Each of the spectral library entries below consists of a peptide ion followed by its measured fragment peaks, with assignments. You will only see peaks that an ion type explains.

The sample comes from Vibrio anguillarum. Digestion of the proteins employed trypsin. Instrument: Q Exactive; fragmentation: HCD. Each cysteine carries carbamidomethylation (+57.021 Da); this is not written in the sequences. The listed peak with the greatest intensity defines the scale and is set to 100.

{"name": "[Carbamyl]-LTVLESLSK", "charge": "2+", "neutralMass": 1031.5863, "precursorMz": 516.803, "moz": [72.081, 74.061, 84.045, 84.081, 86.097, 102.055, 129.102, 130.086, 147.113, 157.097, 173.129, 183.113, 185.165, 201.123, 213.160, 215.139, 216.134, 217.082, 234.145, 240.135, 243.134, 258.145, 312.156, 330.165, 339.203, 357.212, 434.260, 563.304, 676.389, 775.456], "int": [25, 4, 7, 11, 100, 4, 59, 4, 9, 33, 12, 2, 5, 6, 2, 6, 4, 1, 12, 17, 3, 9, 4, 2, 4, 1, 7, 5, 7, 2], "annotation": ["V immonium", "T immonium", "E-H2O immonium", "K-NH3 immonium", "L/I immonium", "E immonium", "a1", "y1-NH3", "y1", "b1", "int TV-CO", "int TV-H2O", "int VL-CO", "int TV", "int VL", "int LE-CO", "y2-H2O", "int ES", "y2", "b2-H2O", "int LE", "b2", "int LES-H2O", "int LES", "b3-H2O", "b3", "y4", "y5", "y6", "y7"]}
Reliability: 90%

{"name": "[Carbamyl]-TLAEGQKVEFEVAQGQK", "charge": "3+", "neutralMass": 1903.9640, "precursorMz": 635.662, "moz": [143.118, 145.061, 147.113, 157.134, 171.113, 173.092, 185.129, 186.086, 200.103, 201.087, 201.123, 229.119, 240.134, 249.123, 257.161, 258.145, 277.118, 315.167, 329.182, 332.193, 386.168, 413.251, 443.225, 460.253, 514.263, 531.289, 613.331, 630.357, 742.375, 759.400, 824.423, 906.465, 1035.510, 1134.582], "int": [10, 18, 53, 13, 7, 12, 13, 21, 14, 23, 10, 9, 100, 25, 9, 44, 22, 9, 29, 37, 10, 9, 20, 12, 9, 36, 11, 25, 7, 11, 13, 20, 20, 9], "annotation": ["int VA-CO", "b1", "y1", "int LA-CO", "int VA", "int AE-CO", "int LA", "int GQ", "int AQ", "int AE", "int VE-CO", "int VE", "b2-H2O", "int EF-CO", "y2-H2O", "b2", "int EF", "y3-NH3", "b3", "y3", "int AEGQ", "int GQKV", "y4-NH3", "y4", "y5-NH3", "y5", "y6-NH3", "y6", "y7-NH3", "y7", "y15++", "y8", "y9", "y10"]}
Reliability: 90%

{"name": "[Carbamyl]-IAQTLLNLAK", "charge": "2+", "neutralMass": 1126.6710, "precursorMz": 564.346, "moz": [84.045, 84.081, 86.097, 87.056, 101.071, 129.102, 130.086, 147.113, 157.097, 157.134, 185.129, 187.144, 200.103, 200.140, 212.103, 215.140, 218.150, 228.134, 230.113, 283.140, 301.152, 331.234, 341.218, 439.230, 441.774, 445.277, 457.240, 558.359, 671.445, 772.492, 971.591], "int": [13, 10, 100, 2, 12, 95, 8, 12, 39, 9, 7, 2, 7, 3, 4, 5, 9, 18, 6, 5, 3, 4, 4, 2, 6, 7, 2, 7, 3, 5, 2], "annotation": ["Q-NH3 immonium", "K-NH3 immonium", "L/I immonium", "N immonium", "Q immonium", "a1", "y1-NH3", "y1", "b1", "int LA-CO", "int LA", "int TL-CO", "int AQ", "a2", "int QT-H2O", "int TL", "y2", "b2", "int QT", "int AQT-H2O", "int AQT", "y3", "int LLN", "b4-H2O", "y8-H2O++", "y4", "b4", "y5", "y6", "y7", "y9"]}
Reliability: 90%